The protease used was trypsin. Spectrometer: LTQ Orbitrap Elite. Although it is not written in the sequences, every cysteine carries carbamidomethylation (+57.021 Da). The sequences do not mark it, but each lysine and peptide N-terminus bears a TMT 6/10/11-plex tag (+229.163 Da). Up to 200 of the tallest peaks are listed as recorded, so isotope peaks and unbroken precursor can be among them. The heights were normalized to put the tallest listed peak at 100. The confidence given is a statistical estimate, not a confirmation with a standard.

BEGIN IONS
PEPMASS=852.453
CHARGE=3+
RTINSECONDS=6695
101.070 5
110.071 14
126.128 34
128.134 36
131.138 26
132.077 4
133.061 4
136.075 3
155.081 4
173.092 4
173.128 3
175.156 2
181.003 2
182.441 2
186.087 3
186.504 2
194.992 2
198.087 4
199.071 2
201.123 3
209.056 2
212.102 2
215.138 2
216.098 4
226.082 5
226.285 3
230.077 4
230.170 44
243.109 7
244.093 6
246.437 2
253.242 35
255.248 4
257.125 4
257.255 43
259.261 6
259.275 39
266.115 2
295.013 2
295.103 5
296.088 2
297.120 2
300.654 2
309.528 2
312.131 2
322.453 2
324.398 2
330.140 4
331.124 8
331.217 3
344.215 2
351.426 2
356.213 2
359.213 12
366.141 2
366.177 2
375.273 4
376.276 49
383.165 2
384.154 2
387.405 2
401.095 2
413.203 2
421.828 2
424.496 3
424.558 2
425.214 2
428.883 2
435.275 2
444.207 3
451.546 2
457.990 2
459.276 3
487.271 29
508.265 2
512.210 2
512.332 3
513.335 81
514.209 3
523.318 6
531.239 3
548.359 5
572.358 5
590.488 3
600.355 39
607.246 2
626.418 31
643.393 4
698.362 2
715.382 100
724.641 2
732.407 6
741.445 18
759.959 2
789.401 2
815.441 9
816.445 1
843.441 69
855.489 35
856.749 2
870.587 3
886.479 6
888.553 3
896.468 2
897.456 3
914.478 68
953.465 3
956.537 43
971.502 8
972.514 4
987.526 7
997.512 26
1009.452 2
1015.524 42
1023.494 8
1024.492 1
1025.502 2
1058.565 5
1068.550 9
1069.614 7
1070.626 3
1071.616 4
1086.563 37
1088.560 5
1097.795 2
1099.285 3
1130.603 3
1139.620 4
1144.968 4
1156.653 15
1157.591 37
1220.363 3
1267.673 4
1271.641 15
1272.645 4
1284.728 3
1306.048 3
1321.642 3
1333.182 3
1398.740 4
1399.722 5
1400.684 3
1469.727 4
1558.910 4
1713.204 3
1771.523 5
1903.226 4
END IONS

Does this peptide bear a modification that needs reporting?
The answer is no.

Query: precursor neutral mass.
From (m/z − 1.00728) × 3 we get 2554.337 Da.

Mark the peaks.
101.070: imm(Q)
110.071: imm(H)
126.128: tag reporter
128.134: tag reporter
131.138: tag reporter
155.081: int AT-H2O
173.092: int AT
173.128: int SL-CO
186.087: int AN
198.087: int QS-H2O
201.123: int SL
215.138: int LT
216.098: int QS
230.077: int ND
230.170: intact tag
243.109: int NQ
244.093: int DQ
257.125: int AAN
312.131: int NQS-H2O
330.140: int NQS
331.124: int TND
331.217: a1
359.213: b1
366.177: int DIH
376.276: y1
444.207: int LTND
459.276: a2
487.271: b2
513.335: y2
572.358: a3
600.355: b3
626.418: y3
698.362: b4-NH3
715.382: b4
741.445: y4
815.441: a5
816.445: a5 isotope
843.441: b5
855.489: y5
886.479: a6
896.468: b6-H2O
897.456: b6-NH3
914.478: b6
956.537: y6
987.526: a7
997.512: b7-H2O
1015.524: b7
1058.565: a8
1068.550: b8-H2O
1069.614: y7
1070.626: y7 isotope
1086.563: b8
1139.620: y8-NH3
1156.653: y8
1157.591: b9
1267.673: y9-NH3
1271.641: b10
1272.645: b10 isotope

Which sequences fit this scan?
EQLDQATAANQSLTNDIHK [99%]

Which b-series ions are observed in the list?
b1, b2, b3, b4, b5, b6, b7, b8, b9 and b10.

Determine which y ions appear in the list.
y1, y2, y3, y4, y5, y6, y7 and y8.